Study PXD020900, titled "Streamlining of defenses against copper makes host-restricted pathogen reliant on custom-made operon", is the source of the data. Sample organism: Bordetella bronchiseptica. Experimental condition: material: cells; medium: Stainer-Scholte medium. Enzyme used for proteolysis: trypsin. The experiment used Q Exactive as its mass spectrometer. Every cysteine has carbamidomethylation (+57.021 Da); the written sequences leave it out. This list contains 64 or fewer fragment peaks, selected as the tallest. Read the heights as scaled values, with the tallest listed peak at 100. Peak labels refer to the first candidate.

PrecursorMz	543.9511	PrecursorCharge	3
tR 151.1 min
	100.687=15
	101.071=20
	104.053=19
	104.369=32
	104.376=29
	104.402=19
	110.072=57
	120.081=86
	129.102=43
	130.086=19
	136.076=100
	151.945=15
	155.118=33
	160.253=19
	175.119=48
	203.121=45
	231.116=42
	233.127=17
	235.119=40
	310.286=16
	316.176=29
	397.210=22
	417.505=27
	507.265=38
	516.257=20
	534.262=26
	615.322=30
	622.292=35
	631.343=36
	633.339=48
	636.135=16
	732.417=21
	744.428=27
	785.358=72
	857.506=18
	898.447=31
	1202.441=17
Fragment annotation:
  175.119 y1 +R
  507.265 y4 +NFA
  622.292 y5 +D
  785.358 y6 +Y
  898.447 y7 +I
  235.119 b2 +HP
  534.262 b5 +VAE
  633.339 b6 +V
  732.417 b7 +V
  316.176 b3-H2O
  516.257 b5-H2O
  615.322 b6-H2O
  397.210 PVAE internal
  110.072 imm. H
  120.081 imm. F
  136.076 imm. Y
Potential peptides:
1. HPVAEVVIYDNFAR 0.99
Elemental formula: C75H112N20O21
Theoretical neutral mass: 1628.8311 Da
Precursor mass error: +0.2 ppm
Explained intensity: 57%
Bonds covered: 8 of 13
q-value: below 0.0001
From protein: 3-beta hydroxysteroid dehydrogenase/isomerase family protein (L490_4978, A0ABR4RIZ2)
Location: 28-41
Observed mass: 1628.831 Da
Residues whose order the peaks leave open: H1-P2, V3-E5, N11-A13